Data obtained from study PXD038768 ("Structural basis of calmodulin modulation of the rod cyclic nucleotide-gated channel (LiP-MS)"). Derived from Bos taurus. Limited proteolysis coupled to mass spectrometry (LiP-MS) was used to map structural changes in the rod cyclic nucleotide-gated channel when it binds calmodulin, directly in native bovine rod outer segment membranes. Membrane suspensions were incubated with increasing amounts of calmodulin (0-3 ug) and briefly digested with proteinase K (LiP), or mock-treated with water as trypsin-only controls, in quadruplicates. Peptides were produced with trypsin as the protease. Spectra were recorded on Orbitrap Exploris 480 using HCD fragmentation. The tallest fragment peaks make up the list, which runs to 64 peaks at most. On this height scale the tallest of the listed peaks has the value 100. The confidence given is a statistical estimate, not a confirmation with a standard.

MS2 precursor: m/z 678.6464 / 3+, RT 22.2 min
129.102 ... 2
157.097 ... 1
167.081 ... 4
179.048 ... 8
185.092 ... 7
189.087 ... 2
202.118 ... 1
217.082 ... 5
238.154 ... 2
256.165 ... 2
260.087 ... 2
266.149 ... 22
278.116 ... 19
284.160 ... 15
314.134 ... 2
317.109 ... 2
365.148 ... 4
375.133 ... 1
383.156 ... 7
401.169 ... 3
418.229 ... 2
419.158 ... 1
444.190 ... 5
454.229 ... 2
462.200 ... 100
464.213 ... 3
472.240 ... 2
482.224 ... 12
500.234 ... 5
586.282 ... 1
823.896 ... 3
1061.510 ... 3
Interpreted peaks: y11 (1061.51), y17²⁺ (823.90), b3 (317.11), y4 (418.23), b2 (260.09), y1-H2O (129.10), y5-NH3 (472.24)
First choice: [Carbamidomethyl]-SDGAPASDSKPSSTEAAPSSK
Assignment confidence: outside chance